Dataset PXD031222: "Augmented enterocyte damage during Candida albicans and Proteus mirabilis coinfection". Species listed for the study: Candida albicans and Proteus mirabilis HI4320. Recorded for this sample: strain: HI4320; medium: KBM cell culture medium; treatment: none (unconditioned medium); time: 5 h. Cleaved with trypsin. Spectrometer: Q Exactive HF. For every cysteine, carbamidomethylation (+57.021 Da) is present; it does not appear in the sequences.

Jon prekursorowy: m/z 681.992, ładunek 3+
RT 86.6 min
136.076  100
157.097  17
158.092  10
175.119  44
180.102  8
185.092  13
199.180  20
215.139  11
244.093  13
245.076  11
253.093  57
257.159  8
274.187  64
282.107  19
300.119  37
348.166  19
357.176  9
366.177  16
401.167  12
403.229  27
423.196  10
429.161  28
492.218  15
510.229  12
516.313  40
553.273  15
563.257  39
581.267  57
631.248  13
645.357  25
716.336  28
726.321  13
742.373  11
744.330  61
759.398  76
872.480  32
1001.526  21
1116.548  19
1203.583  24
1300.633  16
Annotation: 136.08 Y immonium; 157.10 PS-CO internal; 158.09 y1-NH3; 175.12 y1; 185.09 PS internal; 244.09 NE internal; 245.08 DE internal; 253.09 b2; 257.16 y2-NH3; 274.19 y2; 282.11 PSD-H2O internal; 300.12 PSD internal; 348.17 b3-H2O; 357.18 ELN internal; 366.18 b3; 403.23 y3; 423.20 b4; 429.16 PSDE internal; 492.22 b5-H2O; 510.23 b5; 516.31 y4; 553.27 a6; 563.26 b6-H2O; 581.27 b6; 645.36 y5; 716.34 a7; 726.32 b7-H2O; 742.37 y6-NH3; 744.33 b7; 759.40 y6; 872.48 y7; 1001.53 y8; 1116.55 y9; 1203.58 y10; 1300.63 y11
Peptide call: HDIGSAYPSDELNEIEVR
Certainty: 99%
Modifications: none
Formula: C87H134N24O33
Theoretical neutral mass: 2042.9545 Da
Matched intensity: 94%
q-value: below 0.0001
Neutral mass: 2042.954 Da